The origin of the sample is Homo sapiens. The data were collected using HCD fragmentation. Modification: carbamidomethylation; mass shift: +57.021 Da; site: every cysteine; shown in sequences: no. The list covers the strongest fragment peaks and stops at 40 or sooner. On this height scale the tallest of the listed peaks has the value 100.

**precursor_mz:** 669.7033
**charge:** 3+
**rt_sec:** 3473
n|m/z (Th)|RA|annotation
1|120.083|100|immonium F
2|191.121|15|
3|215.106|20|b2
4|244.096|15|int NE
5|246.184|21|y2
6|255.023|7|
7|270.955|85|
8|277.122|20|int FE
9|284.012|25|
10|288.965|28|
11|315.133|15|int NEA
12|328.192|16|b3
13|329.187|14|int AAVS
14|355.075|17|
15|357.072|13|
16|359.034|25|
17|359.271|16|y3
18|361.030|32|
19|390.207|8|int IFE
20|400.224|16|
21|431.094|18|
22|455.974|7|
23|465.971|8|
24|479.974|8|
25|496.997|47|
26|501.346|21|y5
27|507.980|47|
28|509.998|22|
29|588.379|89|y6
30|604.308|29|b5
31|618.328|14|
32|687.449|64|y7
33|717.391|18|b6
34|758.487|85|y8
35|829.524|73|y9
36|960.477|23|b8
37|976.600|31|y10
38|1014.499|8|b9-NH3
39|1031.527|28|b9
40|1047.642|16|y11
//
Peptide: VDIFEINEAFAAVSAAIVK
Confidence: near certain, 99%
Mods: none | Elemental formula: C93H147N21O28 | Precursor error: +7.8 ppm | Cleavages seen: 13 of 18 | Protein match: Acetyl-CoA acetyltransferase, cytosolic (ACAT2, Q9BWD1) | Organism: Homo sapiens | Precursor neutral mass: 2006.088 Da | Residues the ladder does not order: V1-D2, F4-E5, N7-E8, V18-K19